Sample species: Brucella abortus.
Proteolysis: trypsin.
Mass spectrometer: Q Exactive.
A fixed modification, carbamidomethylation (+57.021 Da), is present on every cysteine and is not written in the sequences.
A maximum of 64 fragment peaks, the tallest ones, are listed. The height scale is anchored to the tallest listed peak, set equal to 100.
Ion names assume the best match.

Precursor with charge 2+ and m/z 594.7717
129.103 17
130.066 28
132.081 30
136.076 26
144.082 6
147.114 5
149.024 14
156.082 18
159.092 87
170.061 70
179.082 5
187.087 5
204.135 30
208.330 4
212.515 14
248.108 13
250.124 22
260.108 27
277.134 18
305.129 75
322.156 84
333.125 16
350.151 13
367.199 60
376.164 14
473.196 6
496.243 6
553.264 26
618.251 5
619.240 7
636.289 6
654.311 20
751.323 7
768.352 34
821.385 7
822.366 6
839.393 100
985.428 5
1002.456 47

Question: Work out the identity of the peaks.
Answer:
ion	m/z
y1+ +K	147.114
y2+ +G	204.135
y3+ +Y	367.199
y4+ +E	496.243
y5+ +G	553.264
y5++	277.134
y6+ +T	654.311
y7+ +N	768.352
y8+ +A	839.393
y9+ +Y	1002.456
b2+ +WY	350.151
y1-H2O+	129.103
y7-NH3+	751.323
y7-NH3++	376.164
y8-H2O+	821.385
y8-NH3+	822.366
y9-NH3+	985.428
a2+	322.156
Imm-Y	136.076
Imm-W	159.092

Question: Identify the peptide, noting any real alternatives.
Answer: WYANTGEYGK
Probability correct: 99%

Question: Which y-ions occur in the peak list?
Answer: y1, y2, y3, y4, y5, y6, y7, y8 and y9.

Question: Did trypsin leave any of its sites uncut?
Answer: No, none.

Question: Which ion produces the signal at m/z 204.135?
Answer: The m/z 204.135 peak is y2+, meaning the last 2 residues (GK), charge 1+.